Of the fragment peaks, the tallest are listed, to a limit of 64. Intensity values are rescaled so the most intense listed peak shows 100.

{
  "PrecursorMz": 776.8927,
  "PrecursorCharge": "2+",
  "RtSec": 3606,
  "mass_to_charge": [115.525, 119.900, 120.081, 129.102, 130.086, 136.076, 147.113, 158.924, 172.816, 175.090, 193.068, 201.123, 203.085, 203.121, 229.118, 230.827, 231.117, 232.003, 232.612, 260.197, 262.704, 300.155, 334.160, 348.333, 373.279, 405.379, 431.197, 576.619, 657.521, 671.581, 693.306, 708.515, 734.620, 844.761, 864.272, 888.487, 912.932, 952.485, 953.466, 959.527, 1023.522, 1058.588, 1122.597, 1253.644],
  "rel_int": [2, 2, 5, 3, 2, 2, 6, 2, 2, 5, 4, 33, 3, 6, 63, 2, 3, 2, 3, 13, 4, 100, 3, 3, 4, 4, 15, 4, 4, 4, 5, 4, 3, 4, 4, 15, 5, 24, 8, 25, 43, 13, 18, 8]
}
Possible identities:
#1 DLAMVASDM(ox)MVLLK - weak
#2 DLAMVASDMM(ox)VLLK - weak
Too few site-determining ions to place the modification firmly.
Protein match: Retinoid-inducible serine carboxypeptidase (SCPEP1, Q9HB40)
Protein's organism: Homo sapiens
Measured neutral mass: 1551.771 Da
Identified fragments under the best match: 129.102 is y1-H2O; 130.086 is y1-NH3; 147.113 is y1; 175.090 is internal AM-CO; 201.123 is a2; 203.085 is internal AM; 203.121 is internal MV-CO; 229.118 is b2; 231.117 is internal MV; 260.197 is y2; 300.155 is b3; 373.279 is y3; 431.197 is b4; 888.487 is y8-CH4SO; 952.485 is y8; 959.527 is y9-CH4SO; 1023.522 is y9; 1058.588 is y10-CH4SO; 1122.597 is y10; 1253.644 is y11

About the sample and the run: Derived from Homo sapiens. Digestion of the proteins employed trypsin. Peptides were fragmented with HCD.